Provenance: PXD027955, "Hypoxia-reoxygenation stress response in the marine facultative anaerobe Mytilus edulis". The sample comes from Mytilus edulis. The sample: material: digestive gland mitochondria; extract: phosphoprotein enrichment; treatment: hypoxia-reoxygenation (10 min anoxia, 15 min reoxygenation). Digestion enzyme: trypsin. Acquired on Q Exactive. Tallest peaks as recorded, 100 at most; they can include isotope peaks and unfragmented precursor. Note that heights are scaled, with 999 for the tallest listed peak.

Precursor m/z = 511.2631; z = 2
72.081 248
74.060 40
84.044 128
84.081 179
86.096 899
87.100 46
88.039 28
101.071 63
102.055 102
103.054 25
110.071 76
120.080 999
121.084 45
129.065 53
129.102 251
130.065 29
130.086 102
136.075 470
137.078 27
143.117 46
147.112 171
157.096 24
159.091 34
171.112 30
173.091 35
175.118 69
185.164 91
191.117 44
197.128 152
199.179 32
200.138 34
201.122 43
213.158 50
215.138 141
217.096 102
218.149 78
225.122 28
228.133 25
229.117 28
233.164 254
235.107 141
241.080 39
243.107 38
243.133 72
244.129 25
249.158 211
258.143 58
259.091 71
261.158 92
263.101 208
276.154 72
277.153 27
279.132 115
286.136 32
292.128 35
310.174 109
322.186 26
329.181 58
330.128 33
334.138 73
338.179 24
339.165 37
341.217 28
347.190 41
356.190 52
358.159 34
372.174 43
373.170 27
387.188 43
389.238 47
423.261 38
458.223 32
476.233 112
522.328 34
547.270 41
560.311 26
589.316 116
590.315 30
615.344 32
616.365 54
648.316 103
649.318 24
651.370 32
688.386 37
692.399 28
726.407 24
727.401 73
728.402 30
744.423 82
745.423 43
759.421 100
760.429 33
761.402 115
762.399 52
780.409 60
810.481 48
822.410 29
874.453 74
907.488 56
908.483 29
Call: FDAVLEEAK (confident, 99%)
Calculated monoisotopic mass: 1020.5128 Da | Matched intensity: 58% | Bonds covered: 8 of 8 | From protein: hydroxymethylglutaryl-CoA lyase (MEDL_30552, A0A8S3SFH5) | Protein positions: 149-157 | Organism: Mytilus edulis | Measured neutral mass: 1020.512 Da | Order not shown by the fragments: none
Interpreted peaks: y1 = 147.112 | y2 = 218.149 | y3 = 347.190 | y4 = 476.233 | y5 = 589.316 | y6 = 688.386 | y7 = 759.421 | y8 = 874.453 | b2 = 263.101 | b3 = 334.138 | y1-H2O = 129.102 | y1-NH3 = 130.086 | y2-H2O = 200.138 | y2-NH3 = 201.122 | y3-H2O = 329.181 | y4-H2O = 458.223 | a2 = 235.107 | int(AV-CO) = 143.117 | int(AV) = 171.112 | int(VL-CO) = 185.164 | int(VL) = 213.158 | int(LE-CO) = 215.138 | int(LE-H2O) = 225.122 | int(EE-H2O) = 241.080 | int(LE) = 243.133 | int(EE) = 259.091 | int(DAV) = 286.136 | int(EEA) = 330.128 | int(LEE) = 372.174 | imm(V) = 72.081 | imm(E-H2O) = 84.044 | imm(K-NH3) = 84.081 | imm(L/I) = 86.096 | imm(D) = 88.039 | imm(E) = 102.055 | imm(F) = 120.080 | imm(L/I) 13C = 87.100 | imm(F) 13C = 121.084 | y5 13C = 590.315 | y7 13C = 760.429
Probable co-eluting peptide: LYQNLLEK (2+, m/z 510.79): y2 = 276.154 | b2 = 277.153 | y3 = 389.238 | y5 = 616.365 | y6 = 744.423 | b6 = 745.423 | y7 = 907.488